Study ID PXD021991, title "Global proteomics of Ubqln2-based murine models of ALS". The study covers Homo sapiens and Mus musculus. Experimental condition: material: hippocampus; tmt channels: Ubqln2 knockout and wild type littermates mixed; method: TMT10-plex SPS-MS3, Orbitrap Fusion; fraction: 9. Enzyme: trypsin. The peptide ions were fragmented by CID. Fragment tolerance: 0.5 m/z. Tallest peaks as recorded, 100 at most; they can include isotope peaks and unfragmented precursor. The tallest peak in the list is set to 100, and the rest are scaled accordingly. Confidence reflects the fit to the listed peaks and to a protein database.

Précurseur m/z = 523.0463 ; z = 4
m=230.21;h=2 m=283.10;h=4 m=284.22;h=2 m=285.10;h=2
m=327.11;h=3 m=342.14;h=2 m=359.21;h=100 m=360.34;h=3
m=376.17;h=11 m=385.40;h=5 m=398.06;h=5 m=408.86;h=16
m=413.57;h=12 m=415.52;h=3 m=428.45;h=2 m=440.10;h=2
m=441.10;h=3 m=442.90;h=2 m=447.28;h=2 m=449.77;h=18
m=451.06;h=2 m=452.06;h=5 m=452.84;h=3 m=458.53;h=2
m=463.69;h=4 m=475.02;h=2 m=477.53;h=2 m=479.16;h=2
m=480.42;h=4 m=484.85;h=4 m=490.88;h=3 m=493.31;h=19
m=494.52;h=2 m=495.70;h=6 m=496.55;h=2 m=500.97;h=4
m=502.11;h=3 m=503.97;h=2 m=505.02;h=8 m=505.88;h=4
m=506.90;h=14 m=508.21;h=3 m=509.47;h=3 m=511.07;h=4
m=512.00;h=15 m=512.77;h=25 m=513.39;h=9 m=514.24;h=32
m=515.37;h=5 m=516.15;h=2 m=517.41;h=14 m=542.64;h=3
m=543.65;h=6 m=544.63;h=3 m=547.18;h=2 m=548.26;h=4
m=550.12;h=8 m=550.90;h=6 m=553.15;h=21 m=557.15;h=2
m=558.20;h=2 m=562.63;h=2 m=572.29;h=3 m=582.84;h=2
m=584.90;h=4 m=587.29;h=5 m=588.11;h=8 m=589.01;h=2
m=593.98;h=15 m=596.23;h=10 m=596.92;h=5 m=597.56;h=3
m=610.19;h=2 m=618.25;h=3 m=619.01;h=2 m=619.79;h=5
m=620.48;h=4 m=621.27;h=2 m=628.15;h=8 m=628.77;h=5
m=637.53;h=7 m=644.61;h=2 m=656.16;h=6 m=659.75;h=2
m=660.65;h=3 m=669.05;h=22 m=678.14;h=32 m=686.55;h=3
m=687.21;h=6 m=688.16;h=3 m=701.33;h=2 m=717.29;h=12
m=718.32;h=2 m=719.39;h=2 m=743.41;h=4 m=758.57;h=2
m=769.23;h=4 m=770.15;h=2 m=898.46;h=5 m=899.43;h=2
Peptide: [TMT6plex]-IIAELESGGSSVPPM[Oxidation]K[TMT6plex]
Assignment confidence: 0.99
Calculated mass: 2088.1542 Da; Mass error: +0.9 ppm; Source protein: SRC kinase signaling inhibitor 1 (Srcin1, Q9QWI6); Protein positions: 1152-1167; Order not fixed by the main ion series: I1-E6, V12-M15
Interpreted peaks:
359.21  y4++ or y1-NH3
678.14  b12-H2O++
512.77  b8-H2O++
553.15  y9++
493.31  b7++
449.77  b6++
408.86  y5++
593.98  b10++
717.29  y4 or y12++
376.17  y1
596.23  y10++
550.12  b9++
898.46  b6
899.43  b6 isotope